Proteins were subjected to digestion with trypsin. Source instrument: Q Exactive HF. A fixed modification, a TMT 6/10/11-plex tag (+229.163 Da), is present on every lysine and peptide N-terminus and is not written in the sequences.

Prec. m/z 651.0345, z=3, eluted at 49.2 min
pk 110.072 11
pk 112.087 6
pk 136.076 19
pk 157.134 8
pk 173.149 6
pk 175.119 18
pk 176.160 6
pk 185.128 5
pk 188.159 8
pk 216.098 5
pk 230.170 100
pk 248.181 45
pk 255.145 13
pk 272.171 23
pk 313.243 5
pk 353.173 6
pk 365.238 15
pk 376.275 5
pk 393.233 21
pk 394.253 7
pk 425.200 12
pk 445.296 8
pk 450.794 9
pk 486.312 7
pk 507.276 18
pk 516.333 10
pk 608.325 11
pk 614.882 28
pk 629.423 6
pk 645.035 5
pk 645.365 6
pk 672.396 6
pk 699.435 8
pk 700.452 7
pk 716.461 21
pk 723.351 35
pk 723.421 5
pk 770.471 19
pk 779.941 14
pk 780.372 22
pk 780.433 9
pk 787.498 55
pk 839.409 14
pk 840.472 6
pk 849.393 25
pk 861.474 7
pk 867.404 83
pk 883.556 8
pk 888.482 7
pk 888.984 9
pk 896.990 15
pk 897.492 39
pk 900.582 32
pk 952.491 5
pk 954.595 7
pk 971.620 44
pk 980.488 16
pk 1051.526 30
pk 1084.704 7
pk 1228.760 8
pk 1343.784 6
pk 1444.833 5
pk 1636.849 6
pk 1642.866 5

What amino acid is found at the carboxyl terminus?
Arginine, written R.

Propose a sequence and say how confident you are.
YNTDGSIAIASKPR
Probability: 99%
Could also be: none in contention

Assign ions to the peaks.
intact tag at 230.170, b6 at 867.404, y5 at 787.498, y7 at 971.620, b4 at 723.351, y6 at 900.582, b8 at 1051.526, y10++ at 614.882, b6-H2O at 849.393, y2 at 272.171, b5 at 780.372, y4 at 716.461, b1 at 393.233, imm. Y at 136.076, y5-NH3 at 770.471, y1 at 175.119, b2 at 507.276, b7 at 980.488, a1 at 365.238, y13++ at 779.941, a6 at 839.409, y2-NH3 at 255.145, b3 at 608.325, int(ASK) at 516.333, y6++ at 450.794, int(SK) at 445.296, int(IA-CO) at 157.134, y4-NH3 at 699.435, y6-NH3 at 883.556, y10 at 1228.760, y7++ at 486.312, y5++ at 394.253, y7-NH3 at 954.595, y8 at 1084.704, p-NH3+++ at 645.365, imm. R-NH3 at 112.087, int(IASK) at 629.423, b12++ at 840.472, y11 at 1343.784, y11++ at 672.396, int(IA) at 185.128, y12 at 1444.833, a7 at 952.491, p-H2O+++ at 645.035, int(NT) at 216.098

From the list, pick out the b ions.
b1, b2, b3, b4, b5, b6, b7, b8 and b12.